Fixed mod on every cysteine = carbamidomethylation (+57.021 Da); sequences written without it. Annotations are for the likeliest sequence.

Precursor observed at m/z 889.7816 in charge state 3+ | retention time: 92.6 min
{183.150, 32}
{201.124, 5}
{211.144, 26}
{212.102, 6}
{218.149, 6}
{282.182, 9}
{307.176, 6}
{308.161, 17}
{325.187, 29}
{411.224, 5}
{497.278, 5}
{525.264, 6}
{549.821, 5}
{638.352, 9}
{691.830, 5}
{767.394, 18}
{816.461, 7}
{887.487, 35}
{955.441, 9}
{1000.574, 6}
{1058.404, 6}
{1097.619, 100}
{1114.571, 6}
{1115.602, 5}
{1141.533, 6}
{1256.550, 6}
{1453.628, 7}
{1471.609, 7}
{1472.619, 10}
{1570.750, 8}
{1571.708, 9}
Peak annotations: 218.149 -> y2+ +AK | 816.461 -> y7+ | 887.487 -> y8+ +A | 1000.574 -> y9+ +L | 1097.619 -> y10+ +P | 212.102 -> b2+ +NP | 325.187 -> b3+ +I | 955.441 -> b8+ | 1141.533 -> b9+ +W | 1256.550 -> b10+ +D | 201.124 -> y2-NH3+ | 307.176 -> b3-H2O+ | 308.161 -> b3-NH3+ | 1453.628 -> b13-H2O+ | 183.150 -> internal-PI-CO | 211.144 -> internal-PI | 282.182 -> internal-PLA | 411.224 -> internal-PLAE | 525.264 -> internal-PLAEN | 638.352 -> internal-PLAENI
Candidate: NPIFQSHMWDGSAVPLAENIEIAK (90%)
Modifications: none
Chemical formula: C120H183N31O36S
Calculated monoisotopic mass: 2666.3163 Da
Residues whose order the peaks leave open: N1-P2, F4-M8, G11-V14, E18-I22, A23-K24

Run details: Species sampled: Microbacterium sp. Sample details: strain: HG3. The sample was digested using trypsin. Acquisition was done on Q Exactive HF.